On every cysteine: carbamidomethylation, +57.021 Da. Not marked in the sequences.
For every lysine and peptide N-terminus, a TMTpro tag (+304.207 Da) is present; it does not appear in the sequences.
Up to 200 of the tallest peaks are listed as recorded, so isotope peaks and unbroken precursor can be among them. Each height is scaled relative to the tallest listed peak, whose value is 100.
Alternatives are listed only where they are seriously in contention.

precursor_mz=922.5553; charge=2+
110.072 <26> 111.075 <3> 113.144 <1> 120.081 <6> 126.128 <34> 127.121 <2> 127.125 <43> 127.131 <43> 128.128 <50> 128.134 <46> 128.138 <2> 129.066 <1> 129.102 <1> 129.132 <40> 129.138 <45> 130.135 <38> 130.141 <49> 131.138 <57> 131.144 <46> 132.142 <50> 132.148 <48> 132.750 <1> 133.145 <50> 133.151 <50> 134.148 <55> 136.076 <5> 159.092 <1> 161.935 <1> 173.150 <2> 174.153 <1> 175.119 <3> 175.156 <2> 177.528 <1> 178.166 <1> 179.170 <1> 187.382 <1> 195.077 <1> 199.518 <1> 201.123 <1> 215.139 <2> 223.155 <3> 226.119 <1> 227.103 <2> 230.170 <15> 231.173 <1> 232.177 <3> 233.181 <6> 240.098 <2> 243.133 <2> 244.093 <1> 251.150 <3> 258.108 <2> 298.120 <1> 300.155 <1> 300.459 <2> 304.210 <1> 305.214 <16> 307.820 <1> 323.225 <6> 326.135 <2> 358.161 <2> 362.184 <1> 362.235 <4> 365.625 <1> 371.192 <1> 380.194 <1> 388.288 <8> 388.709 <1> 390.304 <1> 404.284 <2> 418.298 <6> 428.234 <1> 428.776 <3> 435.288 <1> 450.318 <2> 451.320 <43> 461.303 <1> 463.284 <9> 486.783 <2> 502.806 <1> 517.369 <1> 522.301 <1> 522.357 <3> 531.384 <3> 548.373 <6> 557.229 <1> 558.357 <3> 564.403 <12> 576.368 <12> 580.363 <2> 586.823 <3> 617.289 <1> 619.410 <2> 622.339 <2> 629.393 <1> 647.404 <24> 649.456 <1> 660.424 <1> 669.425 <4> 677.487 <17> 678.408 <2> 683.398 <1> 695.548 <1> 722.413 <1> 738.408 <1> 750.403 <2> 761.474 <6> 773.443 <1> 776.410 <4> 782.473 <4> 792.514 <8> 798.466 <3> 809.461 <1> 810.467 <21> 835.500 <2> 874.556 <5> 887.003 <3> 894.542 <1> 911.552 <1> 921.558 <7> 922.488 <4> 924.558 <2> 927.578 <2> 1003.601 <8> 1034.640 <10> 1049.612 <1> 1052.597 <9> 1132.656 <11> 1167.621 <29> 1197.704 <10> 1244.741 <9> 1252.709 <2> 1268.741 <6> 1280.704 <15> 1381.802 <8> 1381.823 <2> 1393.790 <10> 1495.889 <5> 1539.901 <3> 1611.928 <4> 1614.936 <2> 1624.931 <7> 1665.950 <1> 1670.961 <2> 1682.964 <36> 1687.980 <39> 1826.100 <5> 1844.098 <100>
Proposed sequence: GTLAYLEDLLK
Estimated confidence: 0.99
PTMs: only the fixed ones; Formula: C73[13C]14H144N14[15N]4O24; Monoisotopic mass: 1843.0952 Da; Cleavages seen: 9 of 10; Order taken from the database: L6-E7
Assigned peaks: reporter = 126.128 | reporter = 127.121 | reporter = 127.125 | reporter = 127.131 | reporter = 128.128 | reporter = 128.134 | reporter = 128.138 | reporter = 129.132 | reporter = 129.138 | reporter = 130.135 | reporter = 130.141 | reporter = 131.138 | reporter = 131.144 | reporter = 132.142 | reporter = 132.148 | reporter = 133.145 | reporter = 133.151 | reporter = 134.148 | imm(Y) = 136.076 | whole tag = 305.214 | int LED = 358.161 | b1 = 362.235 | a2 = 435.288 | y1 = 451.320 | b2 = 463.284 | a3 = 548.373 | b3-H2O = 558.357 | y2 = 564.403 | b3 = 576.368 | a4 = 619.410 | b4-H2O = 629.393 | b4 = 647.404 | y3 = 677.487 | a5 = 782.473 | y4 = 792.514 | b5 = 810.467 | y6 = 1034.640 | b7 = 1052.597 | b8 = 1167.621 | y7 = 1197.704 | a9 = 1252.709 | y8 = 1268.741 | b9 = 1280.704 | y9 = 1381.823 | b10 = 1393.790 | parent = 1844.098

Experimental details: This one is from Python bivittatus. Conditions of this sample: material: heart ventricle tissue; mixed: pooled feeding timepoints (TMT multiplex). Enzymatic digestion was performed using trypsin. Measurements were performed with Q Exactive HF-X as the instrument. The software merged each recognised isotope cluster into one peak at charge 1.